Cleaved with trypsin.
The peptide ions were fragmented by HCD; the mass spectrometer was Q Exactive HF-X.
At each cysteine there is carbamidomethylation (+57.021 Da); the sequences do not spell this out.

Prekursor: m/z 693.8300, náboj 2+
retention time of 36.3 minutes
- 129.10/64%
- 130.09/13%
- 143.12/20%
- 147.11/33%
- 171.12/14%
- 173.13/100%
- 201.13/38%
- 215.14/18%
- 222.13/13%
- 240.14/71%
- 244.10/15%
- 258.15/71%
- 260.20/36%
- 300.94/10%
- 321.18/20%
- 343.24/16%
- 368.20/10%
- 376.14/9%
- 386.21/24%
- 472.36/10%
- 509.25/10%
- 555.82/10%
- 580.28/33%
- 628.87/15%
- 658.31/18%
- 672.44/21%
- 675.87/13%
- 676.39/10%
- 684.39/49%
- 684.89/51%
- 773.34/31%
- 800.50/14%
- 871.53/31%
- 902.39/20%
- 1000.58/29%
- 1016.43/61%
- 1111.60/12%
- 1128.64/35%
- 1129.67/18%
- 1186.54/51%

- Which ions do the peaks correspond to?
  y1 +K at 147.11 | y3 +SS at 321.18 | y6 +SSY at 658.31 | y7 +D at 773.34 | y8 +E at 902.39 | y9 +N at 1016.43 | y11 +GL at 1186.54 | b2 +SL at 201.13 | b3 +G at 258.15 | y1-H2O at 129.10 | y1-NH3 at 130.09 | b3-H2O at 240.14 | a2 at 173.13 | int. LG-CO at 143.12 | int. LG at 171.12 | int. NE at 244.10

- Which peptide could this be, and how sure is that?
  SLGLNEDSSYSSK - confident, 99%
Probably co-isolated: EKQEAQAELVLK [z=2] - y2 at 260.20 | b3 at 386.21 | y4 at 472.36 | y6 at 672.44 | y7 at 800.50 | y8 at 871.53 | y9 at 1000.58 | y10 at 1128.64